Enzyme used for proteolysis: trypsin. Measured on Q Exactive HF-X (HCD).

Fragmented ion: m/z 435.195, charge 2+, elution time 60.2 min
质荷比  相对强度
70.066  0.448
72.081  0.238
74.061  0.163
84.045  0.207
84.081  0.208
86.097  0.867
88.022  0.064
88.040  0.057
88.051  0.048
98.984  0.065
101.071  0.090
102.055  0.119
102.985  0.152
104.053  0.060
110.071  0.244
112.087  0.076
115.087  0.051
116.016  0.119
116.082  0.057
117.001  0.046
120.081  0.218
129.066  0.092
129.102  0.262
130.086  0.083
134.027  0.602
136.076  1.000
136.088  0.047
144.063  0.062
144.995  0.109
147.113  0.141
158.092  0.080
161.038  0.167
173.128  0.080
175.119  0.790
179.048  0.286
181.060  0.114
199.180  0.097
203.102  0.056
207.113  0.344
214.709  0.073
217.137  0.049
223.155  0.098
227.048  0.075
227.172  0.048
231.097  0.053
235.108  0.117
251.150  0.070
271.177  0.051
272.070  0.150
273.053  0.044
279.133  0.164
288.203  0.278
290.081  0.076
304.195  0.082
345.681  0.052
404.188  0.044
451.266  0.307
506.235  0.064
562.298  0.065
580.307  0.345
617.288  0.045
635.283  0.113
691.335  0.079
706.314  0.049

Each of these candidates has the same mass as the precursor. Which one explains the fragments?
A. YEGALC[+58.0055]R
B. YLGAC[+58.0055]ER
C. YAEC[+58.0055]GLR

Best fit: C

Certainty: 0.99
Marked peaks: 84.045 (E-H2O immonium); 86.097 (L/I immonium); 102.055 (E immonium); 112.087 (R-NH3 immonium); 136.076 (Y immonium); 158.092 (y1-NH3+); 175.119 (y1+); 207.113 (a2+); 235.108 (b2+); 271.177 (y2-NH3+); 288.203 (y2+); 506.235 (y4+); 635.283 (y5+); 706.314 (y6+)